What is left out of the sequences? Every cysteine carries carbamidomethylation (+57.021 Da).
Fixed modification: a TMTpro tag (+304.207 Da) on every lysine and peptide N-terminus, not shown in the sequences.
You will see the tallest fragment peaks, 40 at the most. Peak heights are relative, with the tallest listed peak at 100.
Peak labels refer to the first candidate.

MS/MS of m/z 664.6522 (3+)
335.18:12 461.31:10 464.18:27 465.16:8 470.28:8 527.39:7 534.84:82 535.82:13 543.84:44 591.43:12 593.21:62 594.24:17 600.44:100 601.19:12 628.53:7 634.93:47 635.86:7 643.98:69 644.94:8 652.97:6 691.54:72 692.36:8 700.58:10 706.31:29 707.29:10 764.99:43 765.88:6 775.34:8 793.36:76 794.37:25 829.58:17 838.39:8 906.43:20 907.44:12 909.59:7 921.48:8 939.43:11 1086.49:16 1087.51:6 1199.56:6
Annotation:
y2: 335.18
y3: 464.18
y4: 593.21
y5: 706.31
y6: 793.36
y7: 906.43
y8²⁺: 527.39
b5: 838.39
b6: 939.43
b6²⁺: 470.28
b7: 1086.49
b7²⁺: 543.84
b8: 1199.56
b8²⁺: 600.44
b9²⁺: 643.98
b10²⁺: 700.58
b11²⁺: 764.99
b12²⁺: 829.58
b13²⁺: 909.59
y6-H2O: 775.34
b6-H2O: 921.48
b7-H2O²⁺: 534.84
b8-H2O²⁺: 591.43
b9-H2O²⁺: 634.93
b10-H2O²⁺: 691.54
y3 iso1: 465.16
y4 iso1: 594.24
y5 iso1: 707.29
y6 iso1: 794.37
y7 iso1: 907.44
b7 iso1: 1087.51
First choice: MADSETFISLEECR
Certainty: near certain
Next best: -
Modifications: only the fixed ones | Mass error: +2.4 ppm | Explained intensity: 92% | Species: Homo sapiens | Measured neutral mass: 1990.935 Da

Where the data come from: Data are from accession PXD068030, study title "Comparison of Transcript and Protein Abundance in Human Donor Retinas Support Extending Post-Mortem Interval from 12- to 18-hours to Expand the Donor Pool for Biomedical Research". The material is from Homo sapiens. Experimental condition: material: retina (macular punch inferior to fovea); mixed in multiplex: post-mortem interval 12 h and 18 h, 7 donors; fraction: high pH fraction 20% acetonitrile. Proteolysis was carried out with trypsin. Spectra from Orbitrap Eclipse, fragmentation method CID. The fragment scans are low resolution (about ±0.5 m/z).